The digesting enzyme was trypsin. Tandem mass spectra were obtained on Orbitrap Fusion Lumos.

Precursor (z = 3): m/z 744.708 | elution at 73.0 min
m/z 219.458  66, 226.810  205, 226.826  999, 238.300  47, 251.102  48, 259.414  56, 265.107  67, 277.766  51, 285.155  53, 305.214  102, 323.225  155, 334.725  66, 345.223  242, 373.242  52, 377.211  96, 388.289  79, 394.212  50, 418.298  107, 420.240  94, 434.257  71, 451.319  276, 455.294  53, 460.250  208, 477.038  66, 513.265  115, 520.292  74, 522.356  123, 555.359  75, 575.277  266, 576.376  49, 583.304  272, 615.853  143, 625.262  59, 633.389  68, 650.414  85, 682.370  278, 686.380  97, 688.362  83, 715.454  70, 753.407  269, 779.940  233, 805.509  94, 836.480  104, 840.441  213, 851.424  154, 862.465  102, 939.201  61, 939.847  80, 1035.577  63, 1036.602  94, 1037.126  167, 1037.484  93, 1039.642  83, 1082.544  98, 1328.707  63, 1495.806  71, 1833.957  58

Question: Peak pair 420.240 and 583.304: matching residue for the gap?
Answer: The residue mass of tyrosine (Y) is 163.063, which matches the gap of 163.064.

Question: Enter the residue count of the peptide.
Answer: It contains 18 residues.

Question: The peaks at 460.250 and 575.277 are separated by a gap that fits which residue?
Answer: Gap 115.027: asparagine (N) with deamidation, residue mass 115.027.

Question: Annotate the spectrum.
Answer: 305.214 -> tag ion; 345.223 -> y3; 420.240 -> b1; 460.250 -> y4; 575.277 -> y5; 583.304 -> b2; 682.370 -> b3; 688.362 -> y6; 753.407 -> b4; 840.441 -> b5; 851.424 -> y7; 1037.484 -> y9; 1082.544 -> b8

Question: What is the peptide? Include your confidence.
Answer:
#1 [TMTpro]-DYVASQGGLADYIN[Deamidated]DIGR 99%

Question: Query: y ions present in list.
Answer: y3, y4, y5, y6, y7 and y9.